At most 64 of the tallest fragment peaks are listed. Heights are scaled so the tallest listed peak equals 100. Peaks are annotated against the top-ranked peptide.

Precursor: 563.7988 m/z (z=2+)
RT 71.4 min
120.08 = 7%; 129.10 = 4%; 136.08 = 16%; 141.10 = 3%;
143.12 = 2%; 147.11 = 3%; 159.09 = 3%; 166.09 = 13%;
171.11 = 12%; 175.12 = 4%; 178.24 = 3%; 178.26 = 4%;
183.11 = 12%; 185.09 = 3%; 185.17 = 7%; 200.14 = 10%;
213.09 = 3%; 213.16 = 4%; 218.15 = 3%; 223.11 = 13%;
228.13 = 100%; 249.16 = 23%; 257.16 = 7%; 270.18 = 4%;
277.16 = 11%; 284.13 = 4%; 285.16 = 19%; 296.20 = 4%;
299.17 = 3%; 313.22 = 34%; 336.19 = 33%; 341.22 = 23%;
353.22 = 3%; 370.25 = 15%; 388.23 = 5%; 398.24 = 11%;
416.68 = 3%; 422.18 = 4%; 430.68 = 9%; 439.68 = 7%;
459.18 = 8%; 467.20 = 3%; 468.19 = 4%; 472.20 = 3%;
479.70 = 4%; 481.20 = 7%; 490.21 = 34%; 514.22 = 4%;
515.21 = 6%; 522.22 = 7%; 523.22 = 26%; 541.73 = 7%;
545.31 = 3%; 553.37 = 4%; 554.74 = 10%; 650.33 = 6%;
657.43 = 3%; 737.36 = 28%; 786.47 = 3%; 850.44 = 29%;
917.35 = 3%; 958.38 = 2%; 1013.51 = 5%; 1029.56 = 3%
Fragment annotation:
y(1)	175.12
y(3)	388.23
y(5)	650.33
y(6)	737.36
y(7)	850.44
y(8)	1013.51
b(2)	277.16
y(2)-NH3	257.16
a(2)	249.16
F immonium	120.08
Y immonium	136.08
ID: LYISFDNVR - very high, 99%
Mods: none | Error: +1.1 ppm | Explained intensity: 21% | Bond coverage: 6 of 8 | Taxon: Moorella thermoacetica | Termini: one end was not made by the enzyme

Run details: The analysed material came from Moorella thermoacetica ATCC 39073. The sample: strain: ATCC 39073. The proteins had been digested by trypsin. Instrument: Orbitrap Fusion Lumos; fragmentation: HCD.